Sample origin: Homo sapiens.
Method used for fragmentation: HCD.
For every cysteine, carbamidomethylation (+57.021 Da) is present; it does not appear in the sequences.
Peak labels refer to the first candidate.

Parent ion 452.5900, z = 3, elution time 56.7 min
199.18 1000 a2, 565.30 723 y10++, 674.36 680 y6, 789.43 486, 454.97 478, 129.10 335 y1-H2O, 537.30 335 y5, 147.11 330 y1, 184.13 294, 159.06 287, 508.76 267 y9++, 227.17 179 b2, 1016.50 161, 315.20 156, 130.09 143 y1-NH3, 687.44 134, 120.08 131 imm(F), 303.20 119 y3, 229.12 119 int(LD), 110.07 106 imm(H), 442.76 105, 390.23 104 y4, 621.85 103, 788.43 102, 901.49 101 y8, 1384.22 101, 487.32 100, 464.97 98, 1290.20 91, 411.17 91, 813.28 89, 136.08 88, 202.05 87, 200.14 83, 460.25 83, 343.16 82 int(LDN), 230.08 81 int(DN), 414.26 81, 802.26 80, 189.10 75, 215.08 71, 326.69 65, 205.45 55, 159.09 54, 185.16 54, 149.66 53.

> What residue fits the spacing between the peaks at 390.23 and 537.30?
Measured gap 147.07 versus residue mass 147.07: a match to phenylalanine (F).

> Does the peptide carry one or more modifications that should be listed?
None.

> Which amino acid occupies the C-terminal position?
Residue: lysine (K).

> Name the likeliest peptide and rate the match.
LLLDNIHFSGVK
P(correct): 90%

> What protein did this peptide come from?
Interleukin-1 receptor type 1 (IL1R1, P14778), residues 167 to 178.

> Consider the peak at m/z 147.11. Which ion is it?
Assignment for m/z 147.11: y1, i.e. the last residue (K), charge 1+.